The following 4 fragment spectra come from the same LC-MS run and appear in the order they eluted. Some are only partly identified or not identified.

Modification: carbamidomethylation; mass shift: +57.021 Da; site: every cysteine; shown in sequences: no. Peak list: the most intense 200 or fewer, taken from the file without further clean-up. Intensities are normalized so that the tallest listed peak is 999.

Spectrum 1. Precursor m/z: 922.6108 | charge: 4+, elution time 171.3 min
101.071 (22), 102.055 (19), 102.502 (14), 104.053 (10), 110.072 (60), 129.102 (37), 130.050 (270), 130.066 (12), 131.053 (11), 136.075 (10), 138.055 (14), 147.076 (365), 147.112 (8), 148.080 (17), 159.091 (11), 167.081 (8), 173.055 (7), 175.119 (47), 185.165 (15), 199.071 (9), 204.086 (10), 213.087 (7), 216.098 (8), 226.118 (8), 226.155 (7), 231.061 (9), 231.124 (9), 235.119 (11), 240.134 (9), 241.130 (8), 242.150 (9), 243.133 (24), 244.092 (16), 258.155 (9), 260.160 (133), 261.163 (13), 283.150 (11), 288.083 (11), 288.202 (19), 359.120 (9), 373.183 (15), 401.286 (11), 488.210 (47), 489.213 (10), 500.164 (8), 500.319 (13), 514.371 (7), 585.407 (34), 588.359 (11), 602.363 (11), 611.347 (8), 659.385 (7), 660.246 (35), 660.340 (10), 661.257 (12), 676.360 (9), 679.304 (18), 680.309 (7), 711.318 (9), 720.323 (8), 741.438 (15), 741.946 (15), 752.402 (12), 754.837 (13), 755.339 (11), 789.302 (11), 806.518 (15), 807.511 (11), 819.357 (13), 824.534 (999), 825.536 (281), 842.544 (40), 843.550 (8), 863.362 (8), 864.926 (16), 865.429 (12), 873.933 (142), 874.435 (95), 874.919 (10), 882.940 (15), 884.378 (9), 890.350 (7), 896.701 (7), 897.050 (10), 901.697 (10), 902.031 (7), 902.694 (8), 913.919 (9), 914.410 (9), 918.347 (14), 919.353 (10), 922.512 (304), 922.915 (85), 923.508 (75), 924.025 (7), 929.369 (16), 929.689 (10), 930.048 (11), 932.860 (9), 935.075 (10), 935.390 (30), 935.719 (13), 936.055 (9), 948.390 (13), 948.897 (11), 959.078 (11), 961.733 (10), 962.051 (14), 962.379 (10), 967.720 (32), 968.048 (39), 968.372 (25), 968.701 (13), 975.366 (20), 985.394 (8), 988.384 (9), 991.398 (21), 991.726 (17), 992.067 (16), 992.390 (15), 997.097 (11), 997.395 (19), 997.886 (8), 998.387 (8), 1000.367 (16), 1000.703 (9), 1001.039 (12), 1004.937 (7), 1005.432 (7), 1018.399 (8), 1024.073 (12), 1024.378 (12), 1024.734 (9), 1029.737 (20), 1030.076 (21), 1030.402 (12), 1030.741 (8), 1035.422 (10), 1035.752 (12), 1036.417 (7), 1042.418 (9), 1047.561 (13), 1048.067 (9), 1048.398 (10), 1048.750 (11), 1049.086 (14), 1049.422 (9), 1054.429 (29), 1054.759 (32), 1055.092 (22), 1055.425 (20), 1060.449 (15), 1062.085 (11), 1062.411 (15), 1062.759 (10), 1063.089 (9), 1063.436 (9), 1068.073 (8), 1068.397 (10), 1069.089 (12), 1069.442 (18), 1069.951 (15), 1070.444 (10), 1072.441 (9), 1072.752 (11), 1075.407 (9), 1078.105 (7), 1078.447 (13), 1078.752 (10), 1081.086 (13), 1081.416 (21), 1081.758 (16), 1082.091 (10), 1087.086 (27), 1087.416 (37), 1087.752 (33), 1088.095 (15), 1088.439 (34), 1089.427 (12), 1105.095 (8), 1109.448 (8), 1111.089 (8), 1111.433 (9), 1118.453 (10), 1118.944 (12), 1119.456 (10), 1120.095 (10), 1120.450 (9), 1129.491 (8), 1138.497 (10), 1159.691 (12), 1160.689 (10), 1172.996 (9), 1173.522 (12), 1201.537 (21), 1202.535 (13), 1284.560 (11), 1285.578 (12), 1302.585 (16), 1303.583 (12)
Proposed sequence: TRDDGDEEGLLTHS(+79.97)EEELEHS(+79.97)QDTDADDGALQ [0.55]; TRDDGDEEGLLTHS(+79.97)EEELEHSQDT(+79.97)DADDGALQ [0.30]; TRDDGDEEGLLT(+79.97)HSEEELEHS(+79.97)QDTDADDGALQ [0.05]
The peaks do not settle the modification site.
Protein: RNA-binding protein Raly (RALY, Q9UKM9); Protein's organism: Homo sapiens; Measured neutral mass: 3686.414 Da
Assignments under the best match: 101.071 -> Q immonium, 102.055 -> E immonium, 110.072 -> H immonium, 130.050 -> y1-NH3, 131.053 -> y1-NH3 13C, 147.076 -> y1, 148.080 -> y1 13C, 241.130 -> b2-NH3, 242.150 -> y2-H2O, 243.133 -> y2-NH3, 244.092 -> int. DGA, 258.155 -> b2, 260.160 -> y2, 261.163 -> y2 13C, 288.083 -> int. DDG, 359.120 -> int. ADDG, 373.183 -> b3, 488.210 -> b4, 489.213 -> b4 13C, 711.318 -> b13-H2O^2+, 720.323 -> b13^2+, 754.837 -> b14-H3PO4^2+, 755.339 -> b14-H3PO4^2+ 13C, 789.302 -> b7, 819.357 -> b15-H3PO4^2+, 863.362 -> y16-H3PO4^2+, 890.350 -> a8, 918.347 -> b8, 919.353 -> b8 13C, 932.860 -> b16^2+, 948.390 -> b17-H3PO4^2+, 948.897 -> b17-H3PO4^2+ 13C, 975.366 -> b9, 988.384 -> b17-H2O^2+, 997.395 -> b17^2+, 1000.367 -> b25^3+, 1000.703 -> b25^3+ 13C, 1001.039 -> b25^3+ 13C2, 1004.937 -> b18-H3PO4^2+, 1005.432 -> b18-H3PO4^2+ 13C, 1060.449 -> a10, 1088.439 -> b10, 1109.448 -> b19-H2O^2+, 1118.453 -> b19^2+, 1201.537 -> b11, 1202.535 -> b11 13C, 1284.560 -> b12-H2O, 1302.585 -> b12, 1303.583 -> b12 13C

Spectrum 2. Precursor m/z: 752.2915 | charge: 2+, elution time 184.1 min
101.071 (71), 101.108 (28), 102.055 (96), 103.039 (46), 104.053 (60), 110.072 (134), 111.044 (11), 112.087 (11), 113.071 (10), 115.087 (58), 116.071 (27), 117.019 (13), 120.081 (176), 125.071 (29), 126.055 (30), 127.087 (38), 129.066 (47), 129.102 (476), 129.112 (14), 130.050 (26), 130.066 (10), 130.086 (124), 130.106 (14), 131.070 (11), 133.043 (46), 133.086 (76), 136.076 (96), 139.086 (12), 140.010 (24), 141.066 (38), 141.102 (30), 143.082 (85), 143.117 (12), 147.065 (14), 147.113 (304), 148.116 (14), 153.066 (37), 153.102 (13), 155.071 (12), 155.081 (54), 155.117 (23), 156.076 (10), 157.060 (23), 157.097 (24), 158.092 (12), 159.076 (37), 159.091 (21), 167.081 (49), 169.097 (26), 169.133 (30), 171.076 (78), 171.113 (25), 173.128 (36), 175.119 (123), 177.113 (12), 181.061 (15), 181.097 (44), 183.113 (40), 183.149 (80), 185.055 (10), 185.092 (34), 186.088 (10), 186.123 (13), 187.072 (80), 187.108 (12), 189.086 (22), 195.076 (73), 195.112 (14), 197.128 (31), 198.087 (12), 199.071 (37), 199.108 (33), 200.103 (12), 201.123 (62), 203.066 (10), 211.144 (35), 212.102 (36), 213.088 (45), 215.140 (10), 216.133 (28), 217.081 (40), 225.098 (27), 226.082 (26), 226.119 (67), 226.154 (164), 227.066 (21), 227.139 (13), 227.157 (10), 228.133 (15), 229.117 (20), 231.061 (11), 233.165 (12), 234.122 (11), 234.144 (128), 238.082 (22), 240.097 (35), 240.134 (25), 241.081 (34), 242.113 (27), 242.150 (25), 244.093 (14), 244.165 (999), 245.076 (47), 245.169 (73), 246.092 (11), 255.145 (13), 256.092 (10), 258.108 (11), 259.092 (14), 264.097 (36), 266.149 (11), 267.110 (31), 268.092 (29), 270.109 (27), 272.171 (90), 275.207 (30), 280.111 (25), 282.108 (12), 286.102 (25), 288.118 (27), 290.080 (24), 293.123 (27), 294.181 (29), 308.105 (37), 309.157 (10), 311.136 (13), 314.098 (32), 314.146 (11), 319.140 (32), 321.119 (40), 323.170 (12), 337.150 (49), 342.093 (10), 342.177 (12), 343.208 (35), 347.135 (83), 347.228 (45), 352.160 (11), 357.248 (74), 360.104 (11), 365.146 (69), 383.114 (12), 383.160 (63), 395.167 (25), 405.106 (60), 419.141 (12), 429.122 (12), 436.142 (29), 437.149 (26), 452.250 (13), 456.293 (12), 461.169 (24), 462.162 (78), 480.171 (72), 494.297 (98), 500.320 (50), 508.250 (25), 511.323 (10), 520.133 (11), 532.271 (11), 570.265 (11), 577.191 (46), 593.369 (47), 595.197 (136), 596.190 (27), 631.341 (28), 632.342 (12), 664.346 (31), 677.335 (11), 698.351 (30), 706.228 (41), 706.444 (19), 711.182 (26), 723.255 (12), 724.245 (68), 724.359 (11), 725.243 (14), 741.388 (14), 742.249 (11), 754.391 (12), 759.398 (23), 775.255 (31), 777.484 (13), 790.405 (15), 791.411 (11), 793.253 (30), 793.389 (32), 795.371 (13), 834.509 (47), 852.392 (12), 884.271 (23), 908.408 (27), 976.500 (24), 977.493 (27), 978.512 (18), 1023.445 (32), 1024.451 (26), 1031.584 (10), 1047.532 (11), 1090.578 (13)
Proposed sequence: (-17.03)-QTS(+79.97)TDDECFIPK [0.50]; (-17.03)-QTST(+79.97)DDECFIPK [0.40]
The peaks do not settle the modification site.
Protein: Cytohesin-interacting protein (CYTIP, O60759); Protein's organism: Homo sapiens; Measured neutral mass: 1502.568 Da
Assignments under the best match: 101.071 -> Q immonium, 101.108 -> K immonium, 102.055 -> E immonium, 120.081 -> F immonium, 129.102 -> y1-H2O, 130.086 -> y1-NH3, 133.043 -> C(cam) immonium, 147.113 -> y1, 148.116 -> y1 13C, 185.092 -> a2, 195.076 -> b2-H2O, 213.088 -> b2, 226.154 -> y2-H2O, 227.139 -> y2-NH3, 227.157 -> y2-H2O 13C, 244.165 -> y2, 245.169 -> y2 13C, 282.108 -> b3-H3PO4, 342.093 -> int. DDE-H2O, 357.248 -> y3, 360.104 -> int. DDE, 383.160 -> b4-H3PO4, 405.106 -> int. DEC, 437.149 -> int. ECF, 520.133 -> int. DDEC, 664.346 -> y5, 711.182 -> b6, 742.249 -> b7-H3PO4, 793.389 -> y6, 908.408 -> y7, 1023.445 -> y8, 1024.451 -> y8 13C

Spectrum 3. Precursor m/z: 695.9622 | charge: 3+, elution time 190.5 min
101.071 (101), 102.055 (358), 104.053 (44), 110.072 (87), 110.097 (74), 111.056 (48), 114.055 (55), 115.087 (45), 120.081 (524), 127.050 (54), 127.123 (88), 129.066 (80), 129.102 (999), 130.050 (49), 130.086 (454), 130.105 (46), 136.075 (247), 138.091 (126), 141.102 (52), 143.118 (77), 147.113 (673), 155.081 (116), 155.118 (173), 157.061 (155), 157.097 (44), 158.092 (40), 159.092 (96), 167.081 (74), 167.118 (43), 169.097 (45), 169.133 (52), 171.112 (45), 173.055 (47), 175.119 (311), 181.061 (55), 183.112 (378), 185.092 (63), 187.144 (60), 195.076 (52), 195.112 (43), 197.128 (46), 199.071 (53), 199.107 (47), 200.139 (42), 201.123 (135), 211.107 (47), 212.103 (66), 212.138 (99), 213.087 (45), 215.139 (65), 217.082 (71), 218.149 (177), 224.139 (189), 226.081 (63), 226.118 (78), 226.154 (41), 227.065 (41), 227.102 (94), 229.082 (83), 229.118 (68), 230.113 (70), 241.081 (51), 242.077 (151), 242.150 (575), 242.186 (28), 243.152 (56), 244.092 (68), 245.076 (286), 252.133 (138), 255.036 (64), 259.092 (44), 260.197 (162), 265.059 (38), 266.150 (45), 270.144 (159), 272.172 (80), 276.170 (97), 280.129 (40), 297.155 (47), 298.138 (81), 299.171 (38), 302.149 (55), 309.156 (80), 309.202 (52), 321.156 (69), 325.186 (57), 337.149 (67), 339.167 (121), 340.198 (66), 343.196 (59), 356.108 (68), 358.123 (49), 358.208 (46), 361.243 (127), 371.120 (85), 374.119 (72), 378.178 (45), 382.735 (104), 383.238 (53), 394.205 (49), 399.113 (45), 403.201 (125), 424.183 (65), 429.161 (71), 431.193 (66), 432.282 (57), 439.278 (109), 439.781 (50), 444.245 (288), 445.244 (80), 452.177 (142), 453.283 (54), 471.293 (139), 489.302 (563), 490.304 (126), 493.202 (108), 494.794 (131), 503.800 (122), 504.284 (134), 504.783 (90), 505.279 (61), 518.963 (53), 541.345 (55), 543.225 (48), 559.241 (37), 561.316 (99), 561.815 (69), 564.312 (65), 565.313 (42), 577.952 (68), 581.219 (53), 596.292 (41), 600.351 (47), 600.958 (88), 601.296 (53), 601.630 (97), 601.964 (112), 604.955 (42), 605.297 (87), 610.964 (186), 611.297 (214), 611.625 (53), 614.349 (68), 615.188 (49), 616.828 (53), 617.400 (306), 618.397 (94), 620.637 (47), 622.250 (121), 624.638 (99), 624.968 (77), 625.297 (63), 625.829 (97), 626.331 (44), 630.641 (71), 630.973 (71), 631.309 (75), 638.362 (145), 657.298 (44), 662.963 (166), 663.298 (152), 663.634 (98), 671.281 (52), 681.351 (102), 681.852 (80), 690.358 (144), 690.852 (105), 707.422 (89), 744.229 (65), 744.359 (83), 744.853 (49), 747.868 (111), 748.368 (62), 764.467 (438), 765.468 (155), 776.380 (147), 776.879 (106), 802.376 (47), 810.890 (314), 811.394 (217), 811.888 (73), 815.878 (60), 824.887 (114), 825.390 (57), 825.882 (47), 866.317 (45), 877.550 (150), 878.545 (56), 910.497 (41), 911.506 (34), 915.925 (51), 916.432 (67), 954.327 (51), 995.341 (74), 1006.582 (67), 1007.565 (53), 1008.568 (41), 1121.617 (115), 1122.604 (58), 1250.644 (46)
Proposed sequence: SS(+79.97)LS(+79.97)GDEEDELFKGATLK [0.65]; S(+79.97)SLS(+79.97)GDEEDELFKGATLK [0.35]
The peaks do not settle the modification site.
Protein: FK506-binding protein 15 (FKBP15, Q5T1M5); Protein's organism: Homo sapiens; Measured neutral mass: 2084.865 Da
Assignments under the best match: 102.055 -> E immonium, 120.081 -> F immonium, 129.102 -> y1-H2O, 130.086 -> y1-NH3, 130.105 -> y1-H2O 13C, 147.113 -> y1, 157.061 -> b2-H3PO4, 212.103 -> int. GAT-H2O, 230.113 -> int. GAT, 242.186 -> y2-H2O, 255.036 -> b2, 260.197 -> y2, 270.144 -> b3-H3PO4, 309.202 -> y6^2+, 343.196 -> int. GATL, 356.108 -> int. DEE-H2O, 358.208 -> int. KGAT, 361.243 -> y3, 374.119 -> int. DEE, 382.735 -> y7^2+, 383.238 -> y7^2+ 13C, 432.282 -> y4, 439.278 -> y8^2+, 439.781 -> y8^2+ 13C, 471.293 -> y5-H2O, 489.302 -> y5, 490.304 -> y5 13C, 494.794 -> y9-H2O^2+, 503.800 -> y9^2+, 561.316 -> y10^2+, 561.815 -> y10^2+ 13C, 616.828 -> y11-H2O^2+, 617.400 -> y6, 625.829 -> y11^2+, 626.331 -> y11^2+ 13C, 681.351 -> y12-H2O^2+, 681.852 -> y12-H2O^2+ 13C, 690.358 -> y12^2+, 747.868 -> y13^2+, 748.368 -> y13^2+ 13C, 764.467 -> y7, 765.468 -> y7 13C, 776.380 -> y14^2+, 776.879 -> y14^2+ 13C, 810.890 -> y15-H3PO4^2+, 811.394 -> y15-H3PO4^2+ 13C, 877.550 -> y8, 1006.582 -> y9, 1121.617 -> y10

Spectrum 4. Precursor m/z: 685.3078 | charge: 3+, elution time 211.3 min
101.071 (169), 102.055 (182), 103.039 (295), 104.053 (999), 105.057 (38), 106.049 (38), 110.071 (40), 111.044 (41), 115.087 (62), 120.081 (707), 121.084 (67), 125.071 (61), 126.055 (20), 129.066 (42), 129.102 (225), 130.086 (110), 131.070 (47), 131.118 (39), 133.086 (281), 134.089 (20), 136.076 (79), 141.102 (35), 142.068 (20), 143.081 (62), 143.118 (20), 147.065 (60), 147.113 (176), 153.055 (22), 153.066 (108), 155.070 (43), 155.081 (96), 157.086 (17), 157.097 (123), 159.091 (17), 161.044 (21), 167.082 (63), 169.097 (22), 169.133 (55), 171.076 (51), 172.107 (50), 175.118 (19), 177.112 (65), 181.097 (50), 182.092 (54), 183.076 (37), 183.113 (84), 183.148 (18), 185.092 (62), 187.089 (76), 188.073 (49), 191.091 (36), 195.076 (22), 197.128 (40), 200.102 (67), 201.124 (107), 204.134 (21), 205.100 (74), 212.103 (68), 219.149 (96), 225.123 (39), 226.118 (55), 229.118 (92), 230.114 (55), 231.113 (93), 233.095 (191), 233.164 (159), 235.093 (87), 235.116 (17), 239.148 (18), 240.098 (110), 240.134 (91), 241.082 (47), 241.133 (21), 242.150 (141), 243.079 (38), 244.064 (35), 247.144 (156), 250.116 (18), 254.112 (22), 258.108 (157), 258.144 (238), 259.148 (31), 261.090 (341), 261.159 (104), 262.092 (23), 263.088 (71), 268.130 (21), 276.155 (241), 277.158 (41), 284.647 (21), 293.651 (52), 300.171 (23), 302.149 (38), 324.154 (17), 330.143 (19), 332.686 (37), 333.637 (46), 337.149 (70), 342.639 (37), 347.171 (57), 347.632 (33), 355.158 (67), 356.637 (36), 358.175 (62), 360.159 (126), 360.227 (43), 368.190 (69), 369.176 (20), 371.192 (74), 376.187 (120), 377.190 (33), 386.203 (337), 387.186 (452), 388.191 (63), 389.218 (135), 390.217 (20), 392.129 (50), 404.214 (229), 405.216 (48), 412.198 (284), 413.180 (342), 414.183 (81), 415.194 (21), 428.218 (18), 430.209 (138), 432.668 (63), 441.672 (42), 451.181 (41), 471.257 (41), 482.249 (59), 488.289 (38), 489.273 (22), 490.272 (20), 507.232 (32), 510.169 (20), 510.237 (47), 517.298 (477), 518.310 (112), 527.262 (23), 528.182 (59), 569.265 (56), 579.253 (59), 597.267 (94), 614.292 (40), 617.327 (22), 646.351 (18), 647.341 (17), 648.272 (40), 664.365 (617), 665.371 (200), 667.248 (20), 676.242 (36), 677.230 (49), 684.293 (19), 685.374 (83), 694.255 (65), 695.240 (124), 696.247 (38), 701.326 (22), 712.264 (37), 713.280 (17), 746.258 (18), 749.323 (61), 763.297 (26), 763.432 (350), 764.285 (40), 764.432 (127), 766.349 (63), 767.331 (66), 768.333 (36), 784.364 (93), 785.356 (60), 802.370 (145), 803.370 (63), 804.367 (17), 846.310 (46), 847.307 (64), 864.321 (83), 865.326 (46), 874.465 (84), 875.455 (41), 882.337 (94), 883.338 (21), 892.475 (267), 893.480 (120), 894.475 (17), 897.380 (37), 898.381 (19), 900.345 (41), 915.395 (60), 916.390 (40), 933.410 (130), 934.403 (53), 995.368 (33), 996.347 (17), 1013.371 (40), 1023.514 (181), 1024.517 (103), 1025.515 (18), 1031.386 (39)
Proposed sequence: QAFT(+79.97)PSSTMMEVFLQEK [0.98]
Precursor error: +3.8 ppm; Cleavages seen: 13 of 16; Protein: Ubiquitin-associated protein 2-like (UBAP2L, Q14157); Protein's organism: Homo sapiens; Measured neutral mass: 2052.902 Da; Order not shown by the fragments: Q1-A2, P5-S6, S7-T8
Assignments: 101.071 -> a1, 102.055 -> E immonium, 104.053 -> M immonium, 105.057 -> M immonium 13C, 120.081 -> F immonium, 121.084 -> F immonium 13C, 129.102 -> y1-H2O, 130.086 -> y1-NH3, 147.113 -> y1, 157.097 -> int. PS-CO, 167.082 -> int. PS-H2O, 172.107 -> a2, 182.092 -> b2-H2O, 183.076 -> b2-NH3, 185.092 -> int. PS, 200.102 -> b2, 201.124 -> int. EV-CO, 205.100 -> int. TM-CO, 219.149 -> int. VF-CO, 229.118 -> int. EV, 230.114 -> int. QE-CO, 233.095 -> int. TM, 233.164 -> int. FL-CO, 235.093 -> int. MM-CO, 240.098 -> int. QE-H2O, 242.150 -> int. LQ, 243.079 -> int. ME-H2O, 247.144 -> int. VF, 258.108 -> int. QE, 258.144 -> y2-H2O, 259.148 -> y2-H2O 13C, 261.090 -> int. ME, 261.159 -> int. FL, 262.092 -> int. ME 13C, 263.088 -> int. MM, 276.155 -> y2, 277.158 -> y2 13C, 330.143 -> b3-NH3, 332.686 -> y5^2+, 347.171 -> b3, 358.175 -> int. EVF-H2O, 360.159 -> int. MEV, 360.227 -> int. VFL, 371.192 -> int. LQE, 376.187 -> int. EVF, 377.190 -> int. EVF 13C, 386.203 -> y3-H2O, 387.186 -> y3-NH3, 388.191 -> y3-NH3 13C, 389.218 -> int. FLQ, 392.129 -> int. MME, 404.214 -> y3, 405.216 -> y3 13C, 430.209 -> b4-H3PO4, 488.289 -> int. VFLQ, 489.273 -> int. EVFL, 510.169 -> b4-H2O, 517.298 -> y4, 527.262 -> b5-H3PO4, 528.182 -> b4, 569.265 -> y9-NH3^2+, 614.292 -> b6-H3PO4, 646.351 -> y5-H2O, 647.341 -> y5-NH3, 664.365 -> y5, 665.371 -> y5 13C, 694.255 -> b6-H2O, 695.240 -> b6-NH3, 696.247 -> b6-NH3 13C, 701.326 -> b7-H3PO4, 712.264 -> b6, 763.432 -> y6, 764.432 -> y6 13C, 802.370 -> b8-H3PO4, 803.370 -> b8-H3PO4 13C, 804.367 -> b8-H3PO4 13C2, 874.465 -> y7-H2O, 875.455 -> y7-NH3, 882.337 -> b8-H2O, 883.338 -> b8-H2O 13C, 892.475 -> y7, 893.480 -> y7 13C, 900.345 -> b8, 933.410 -> b9-H3PO4, 1013.371 -> b9-H2O, 1023.514 -> y8, 1024.517 -> y8 13C, 1025.515 -> y8 13C2, 1031.386 -> b9

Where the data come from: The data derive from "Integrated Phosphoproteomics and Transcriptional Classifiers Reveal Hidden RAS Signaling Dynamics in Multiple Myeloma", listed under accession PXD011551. Species: Homo sapiens. Recorded for this sample: health: multiple myeloma; strain: AMO-1; extract: phosphopeptide enrichment (Fe3+-IMAC). The protease used was trypsin. Acquired on Q Exactive Plus with HCD.